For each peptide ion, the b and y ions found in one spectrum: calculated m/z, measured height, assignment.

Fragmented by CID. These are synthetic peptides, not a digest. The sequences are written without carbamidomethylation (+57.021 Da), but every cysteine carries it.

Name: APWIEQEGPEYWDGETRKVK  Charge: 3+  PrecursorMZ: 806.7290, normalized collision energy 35
246.181 : 1 y2
316.216 : 3 y5^2
355.176 : 14 b3
374.276 : 3 y3
409.248 : 23 y7^2
466.762 : 5 y8^2
468.261 : 10 b4
530.377 : 2 y4
559.801 : 11 y9^2
597.303 : 10 b5
631.425 : 8 y5
641.333 : 8 y10^2
725.362 : 11 b6
754.381 : 20 y12^2
760.468 : 8 y6
782.891 : 79 y13^2
817.489 : 24 y7
847.413 : 20 y14^2
854.404 : 15 b7
911.426 : 33 b8
911.442 : 33 y15^2
932.516 : 17 y8
975.963 : 100 y16^2
1008.479 : 6 b9
1032.505 : 73 y17^2
1087.003 : 7 b18^2
1118.595 : 6 y9
1125.545 : 61 y18^2
1136.537 : 10 b19^2
1137.521 : 18 b10
1281.659 : 4 y10
1300.584 : 5 b11
1486.664 : 1 b12
1507.754 : 1 y12
1564.775 : 1 y13
1601.691 : 8 b13
1787.755 : 1 b15

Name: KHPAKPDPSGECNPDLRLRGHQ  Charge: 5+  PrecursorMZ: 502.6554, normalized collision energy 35
147.076 : 1 y1
171.082 : 1 y3^2
188.120 : 1 b5^3
204.119 : 1 y5^3
217.629 : 1 b4^2
249.133 : 3 y4^2
256.153 : 1 y6^3
258.813 : 1 b7^3
266.161 : 4 b2
281.677 : 1 b5^2
284.135 : 1 y2
293.847 : 5 y7^3
305.675 : 1 y5^2
330.203 : 1 b6^2
339.182 : 1 b10^3
341.157 : 1 y3
363.214 : 1 b3
364.540 : 9 y9^3
382.196 : 2 b11^3
383.725 : 1 y6^2
387.716 : 16 b7^2
402.555 : 1 y10^3
436.243 : 1 b8^2
440.267 : 18 y7^2
455.898 : 7 y11^3
473.554 : 20 b13^3
479.759 : 1 b9^2
497.258 : 1 y4
497.781 : 1 y8^2
505.905 : 1 b14^3
508.270 : 1 b10^2
517.920 : 1 y13^3
544.247 : 1 b15^3
546.307 : 25 y9^2
562.346 : 100 b5
572.791 : 7 b11^2
603.329 : 5 y10^2
610.342 : 1 y5
617.624 : 1 y16^3
649.974 : 2 y17^3
652.806 : 4 b12^2
659.399 : 1 b6
671.671 : 1 b18^3
683.344 : 8 y11^2
692.673 : 2 y18^3
709.828 : 2 b13^2
716.352 : 1 y19^3
723.704 : 1 b19^3
747.865 : 1 y12^2
748.703 : 8 y20^3
758.354 : 1 b14^2
766.443 : 1 y6
774.426 : 1 b7
776.376 : 4 y13^2
788.398 : 1 b21^3
794.389 : 1 y21^3
815.868 : 3 b15^2
819.892 : 2 y14^2
868.418 : 7 y15^2
871.478 : 1 b8
879.527 : 1 y7
974.458 : 1 y17^2
1038.506 : 1 y18^2
1122.551 : 1 y20^2
1365.680 : 1 y11

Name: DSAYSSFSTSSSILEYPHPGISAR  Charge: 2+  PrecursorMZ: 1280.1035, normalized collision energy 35
437.167 : 1 b4
446.272 : 1 y4
503.294 : 2 y5
524.199 : 1 b5
600.346 : 51 y6
611.231 : 1 b6
720.386 : 1 y13^2
737.405 : 6 y7
758.299 : 1 b7
807.418 : 1 y15^2
834.458 : 100 y8
845.331 : 2 b8
857.942 : 1 y16^2
901.458 : 3 y17^2
946.379 : 1 b9
974.992 : 3 y18^2
980.434 : 3 b18^2
997.521 : 91 y9
1018.508 : 4 y19^2
1033.411 : 1 b10
1057.471 : 1 b20^2
1062.024 : 9 y20^2
1114.013 : 1 b21^2
1120.443 : 1 b11
1126.564 : 34 y10
1143.556 : 7 y21^2
1157.529 : 1 b22^2
1179.074 : 4 y22^2
1207.475 : 1 b12
1222.590 : 42 y23^2
1239.648 : 53 y11
1320.559 : 1 b13
1352.732 : 13 y12
1433.643 : 2 b14
1439.764 : 15 y13
1526.796 : 22 y14
1562.686 : 7 b15
1613.828 : 20 y15
1714.876 : 13 y16
1725.749 : 8 b16
1801.908 : 20 y17
1822.802 : 1 b17
1948.976 : 4 y18
1959.861 : 43 b18

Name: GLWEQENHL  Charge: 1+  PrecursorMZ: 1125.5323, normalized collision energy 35
357.192 : 1 b3
383.204 : 5 y3
486.235 : 4 b4
512.246 : 6 y4
614.293 : 2 b5
640.305 : 8 y5
743.336 : 6 b6
769.348 : 11 y6
857.379 : 7 b7
955.427 : 23 y7
994.438 : 100 b8
1068.511 : 1 y8

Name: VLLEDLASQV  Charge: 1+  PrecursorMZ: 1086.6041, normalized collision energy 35
326.244 : 1 b3
333.177 : 1 y3
404.214 : 2 y4
455.286 : 2 b4
517.298 : 3 y5
570.313 : 7 b5
632.325 : 3 y6
683.397 : 20 b6
754.435 : 61 b7
761.368 : 3 y7
841.467 : 24 b8
874.452 : 6 y8
969.525 : 100 b9
987.536 : 1 y9

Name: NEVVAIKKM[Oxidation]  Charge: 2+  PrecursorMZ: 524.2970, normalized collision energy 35
166.053 : 28 y1
244.093 : 47 b2
268.167 : 2 y4^2
294.148 : 13 y2
303.686 : 4 y5^2
343.161 : 80 b3
353.220 : 5 y6^2
377.727 : 4 b7^2
402.754 : 47 y7^2
422.243 : 34 y3
441.774 : 30 b8^2
442.230 : 20 b4
467.276 : 16 y8^2
513.267 : 15 b5
535.327 : 21 y4
606.364 : 70 y5
626.351 : 9 b6
705.433 : 100 y6
754.446 : 5 b7
804.501 : 42 y7
882.541 : 43 b8
933.544 : 2 y8

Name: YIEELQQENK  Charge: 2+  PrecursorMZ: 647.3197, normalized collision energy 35
261.156 : 8 y2
277.155 : 25 b2
323.661 : 1 y5^2
380.203 : 1 y6^2
390.198 : 9 y3
406.197 : 13 b3
444.725 : 1 y7^2
509.246 : 11 y8^2
518.257 : 28 y4
535.240 : 20 b4
565.788 : 5 y9^2
646.315 : 1 y5
648.324 : 1 b5
759.400 : 28 y6
776.383 : 19 b6
888.442 : 36 y7
904.441 : 12 b7
1017.485 : 100 y8
1033.484 : 12 b8
1130.569 : 4 y9
1147.527 : 8 b9